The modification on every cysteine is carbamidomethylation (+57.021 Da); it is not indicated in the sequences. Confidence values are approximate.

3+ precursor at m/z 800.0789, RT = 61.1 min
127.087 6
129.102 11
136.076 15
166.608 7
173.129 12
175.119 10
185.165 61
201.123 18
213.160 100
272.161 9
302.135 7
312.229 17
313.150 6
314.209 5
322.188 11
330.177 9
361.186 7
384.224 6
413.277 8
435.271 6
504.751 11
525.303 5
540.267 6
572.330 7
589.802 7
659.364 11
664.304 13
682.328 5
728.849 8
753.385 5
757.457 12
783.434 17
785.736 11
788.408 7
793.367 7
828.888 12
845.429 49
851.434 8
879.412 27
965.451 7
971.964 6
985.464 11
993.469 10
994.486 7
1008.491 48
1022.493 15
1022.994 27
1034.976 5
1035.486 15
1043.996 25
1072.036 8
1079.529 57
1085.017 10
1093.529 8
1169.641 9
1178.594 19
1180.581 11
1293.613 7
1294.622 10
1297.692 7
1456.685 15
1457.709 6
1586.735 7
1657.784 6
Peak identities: 213.160 = b_2; 185.165 = a_2; 1079.529 = y_9; 845.429 = y_7; 1008.491 = y_8; 879.412 = y_15 2+; 1043.996 = y_18 2+; 1178.594 = y_10; 201.123 = VT internal; 312.229 = b_3; 1035.486 = y_18-NH3 2+; 1456.685 = y_12; 136.076 = immonium Y; 173.129 = VT-CO internal; 828.888 = y_14 2+; 322.188 = y_2; 659.364 = y_5; 504.751 = y_8 2+; 1085.017 = y_19-NH3 2+; 175.119 = y_1; 993.469 = y_17 2+; 1294.622 = y_11 13C; 330.177 = TGK(+43.01) internal; 728.849 = y_12 2+; 1093.529 = y_19 2+; 413.277 = b_4; 1293.613 = y_11; 793.367 = y_13 2+; 302.135 = TAE internal; 788.408 = y_6; 572.330 = y_4; 589.802 = y_10 2+; 540.267 = y_9 2+; 435.271 = y_3; 314.209 = LVT internal
Proposed peptide: VLVTGK(+43.01)TAEYDVAYGESHLFR [0.98]
Modifications: carbamylation on K6; Elemental formula: C108H164N28O34; Monoisotopic mass: 2397.1965 Da; Observed mass: 2397.215 Da

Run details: The sample material stems from Homo sapiens. The sample: clinical group: histologically normal; time: adult; material: lung; extract: basic reversed-phase peptide fractionation; method: basic reversed-phase fractionation, LTQ Orbitrap Velos; fraction: 18. Digested with trypsin. Fragmentation was done with HCD.